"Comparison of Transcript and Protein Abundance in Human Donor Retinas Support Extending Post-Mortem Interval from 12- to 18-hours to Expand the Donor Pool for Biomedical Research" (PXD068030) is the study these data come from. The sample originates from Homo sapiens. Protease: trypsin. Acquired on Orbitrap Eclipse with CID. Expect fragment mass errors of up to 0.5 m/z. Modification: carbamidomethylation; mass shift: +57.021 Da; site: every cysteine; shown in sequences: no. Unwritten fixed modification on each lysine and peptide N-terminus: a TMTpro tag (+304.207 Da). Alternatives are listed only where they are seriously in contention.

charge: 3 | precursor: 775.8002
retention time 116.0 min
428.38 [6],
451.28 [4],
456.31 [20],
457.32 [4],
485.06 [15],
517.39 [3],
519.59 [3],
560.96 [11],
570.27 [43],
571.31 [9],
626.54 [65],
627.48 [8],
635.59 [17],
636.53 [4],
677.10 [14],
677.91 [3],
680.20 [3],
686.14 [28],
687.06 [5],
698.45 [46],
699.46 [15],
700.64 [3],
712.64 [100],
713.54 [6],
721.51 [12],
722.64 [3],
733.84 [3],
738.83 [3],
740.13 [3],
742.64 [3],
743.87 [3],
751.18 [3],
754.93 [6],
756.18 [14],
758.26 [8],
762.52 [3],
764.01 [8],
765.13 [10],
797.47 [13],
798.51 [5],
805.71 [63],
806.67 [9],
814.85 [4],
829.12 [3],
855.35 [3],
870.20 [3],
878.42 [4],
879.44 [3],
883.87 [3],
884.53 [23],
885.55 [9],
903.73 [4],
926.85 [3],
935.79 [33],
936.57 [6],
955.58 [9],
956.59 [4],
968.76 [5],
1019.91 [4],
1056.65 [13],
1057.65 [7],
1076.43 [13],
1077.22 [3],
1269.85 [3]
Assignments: 456.31 y4 | 457.32 y4 isotope | 485.06 b6 2+ | 517.39 b2 | 570.27 y5 | 571.31 y5 isotope | 626.54 b9-H2O 2+ | 635.59 b9 2+ | 677.10 b10-H2O 2+ | 686.14 b10 2+ | 698.45 y6 | 699.46 y6 isotope | 712.64 b11-H2O 2+ | 721.51 b11 2+ | 742.64 b4 | 756.18 b12-H2O 2+ | 765.13 b12 2+ | 797.47 y7 | 798.51 y7 isotope | 805.71 b13-H2O 2+ | 884.53 y8 | 885.55 y8 isotope | 935.79 b15 2+ | 955.58 y9 | 956.59 y9 isotope | 968.76 b6 | 1056.65 y10 | 1057.65 y10 isotope | 1076.43 b18 2+ | 1269.85 b9
Shortlist: {"VLPQLISTITASVQNPALR": "99%"}
Modifications: only the fixed ones; Mass error: +1.5 ppm; Share of listed intensity explained: 80%; Bond coverage: 11 of 18; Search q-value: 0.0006; From protein: Stalled ribosome sensor GCN1 (GCN1, Q92616); Position in protein: 738-756; Species: Homo sapiens; Measured neutral mass: 2324.379 Da; Order not shown by the fragments: V1-L2, P3-Q4, S7-I9, P16-L18